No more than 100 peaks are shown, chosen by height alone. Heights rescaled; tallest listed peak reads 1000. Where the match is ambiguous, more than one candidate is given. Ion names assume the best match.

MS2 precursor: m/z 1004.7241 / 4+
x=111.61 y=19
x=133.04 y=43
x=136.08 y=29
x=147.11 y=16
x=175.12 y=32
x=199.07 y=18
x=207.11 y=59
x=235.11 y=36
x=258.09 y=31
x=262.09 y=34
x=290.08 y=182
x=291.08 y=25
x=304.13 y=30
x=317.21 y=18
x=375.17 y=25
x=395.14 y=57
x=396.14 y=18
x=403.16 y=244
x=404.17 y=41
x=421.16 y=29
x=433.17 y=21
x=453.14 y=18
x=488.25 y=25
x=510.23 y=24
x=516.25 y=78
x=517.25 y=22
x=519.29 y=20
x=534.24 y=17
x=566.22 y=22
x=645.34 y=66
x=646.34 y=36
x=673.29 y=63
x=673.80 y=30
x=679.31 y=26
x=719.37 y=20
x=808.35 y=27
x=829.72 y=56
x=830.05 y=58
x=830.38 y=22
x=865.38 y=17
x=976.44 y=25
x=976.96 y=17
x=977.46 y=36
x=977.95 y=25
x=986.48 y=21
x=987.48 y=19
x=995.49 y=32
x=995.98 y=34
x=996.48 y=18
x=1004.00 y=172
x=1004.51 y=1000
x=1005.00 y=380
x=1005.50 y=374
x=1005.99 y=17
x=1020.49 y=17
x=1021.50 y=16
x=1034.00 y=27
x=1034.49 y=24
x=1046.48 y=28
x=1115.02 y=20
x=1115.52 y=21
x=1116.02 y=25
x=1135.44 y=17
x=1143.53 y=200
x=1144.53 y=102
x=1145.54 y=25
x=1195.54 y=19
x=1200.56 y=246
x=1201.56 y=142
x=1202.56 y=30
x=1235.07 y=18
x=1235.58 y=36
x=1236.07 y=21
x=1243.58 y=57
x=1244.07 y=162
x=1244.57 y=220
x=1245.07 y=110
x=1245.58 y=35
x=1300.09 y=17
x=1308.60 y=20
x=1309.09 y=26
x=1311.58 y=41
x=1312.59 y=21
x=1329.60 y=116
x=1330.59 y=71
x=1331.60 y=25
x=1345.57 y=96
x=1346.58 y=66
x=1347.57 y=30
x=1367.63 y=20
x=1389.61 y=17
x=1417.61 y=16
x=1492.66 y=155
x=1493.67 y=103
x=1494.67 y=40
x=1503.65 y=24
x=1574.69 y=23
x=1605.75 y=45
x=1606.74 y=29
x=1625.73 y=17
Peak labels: y10+ (1345.57); y10+ 13C (1346.58); y10++ (673.29); C(cam) immonium (133.04); y1+ (175.12); y10+ 13C2 (1347.57); y10++ 13C (673.80); b23-NH3++ (1034.00); y12+ (1503.65); b23-NH3++ 13C (1034.49); b6-H2O+ (510.23); y13+ (1574.69); y8+ (1135.44)
Candidate peptides: {"EVGGQGAGSAGGLEPVHPASLPDSSLAASAPLC(cam)C(cam)TLC(cam)HER": 0.60}

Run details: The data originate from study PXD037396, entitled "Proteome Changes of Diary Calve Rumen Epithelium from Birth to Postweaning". Taxon: Bos taurus. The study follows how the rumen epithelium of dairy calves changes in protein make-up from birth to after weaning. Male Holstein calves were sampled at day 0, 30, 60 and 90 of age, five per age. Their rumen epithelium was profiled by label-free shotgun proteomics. Sample conditions: strain: Holstein; material: rumen epithelium. The sample was digested using trypsin. Peptides were fragmented with HCD and the spectra were recorded on Q Exactive HF.